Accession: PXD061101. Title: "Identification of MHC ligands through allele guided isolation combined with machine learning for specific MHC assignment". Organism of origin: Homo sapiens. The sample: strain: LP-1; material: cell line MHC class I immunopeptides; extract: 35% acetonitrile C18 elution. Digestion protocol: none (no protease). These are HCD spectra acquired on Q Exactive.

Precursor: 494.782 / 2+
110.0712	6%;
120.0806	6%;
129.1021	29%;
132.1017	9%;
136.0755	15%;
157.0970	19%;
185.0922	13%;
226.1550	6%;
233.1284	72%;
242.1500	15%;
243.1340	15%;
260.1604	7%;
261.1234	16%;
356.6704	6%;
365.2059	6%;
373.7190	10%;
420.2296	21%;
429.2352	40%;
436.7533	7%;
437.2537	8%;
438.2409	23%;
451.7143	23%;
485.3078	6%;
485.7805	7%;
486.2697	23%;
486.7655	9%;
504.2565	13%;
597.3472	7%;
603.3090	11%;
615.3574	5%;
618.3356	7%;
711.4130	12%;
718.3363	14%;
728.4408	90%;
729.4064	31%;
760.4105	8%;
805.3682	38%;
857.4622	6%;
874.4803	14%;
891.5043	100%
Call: PYSRPKQL (prob. 0.99)
Backbone bonds with an ion: 5 of 7 | Species: Homo sapiens | Measured neutral mass: 987.549 Da
Explained peaks:
132.10,y1
136.08,imm(Y)
226.16,internal-PK
233.13,a2
242.15,y2-H2O
243.13,y2-NH3
260.16,y2
261.12,b2
365.21,b6²⁺
420.23,b7-H2O²⁺
429.24,b7²⁺
437.25,y7-H2O²⁺
485.31,y4
485.78,parent-H2O²⁺
486.27,parent-NH3²⁺
504.26,b4
711.41,y6-NH3
728.44,y6
729.41,b6
857.46,b7
874.48,y7-NH3
891.50,y7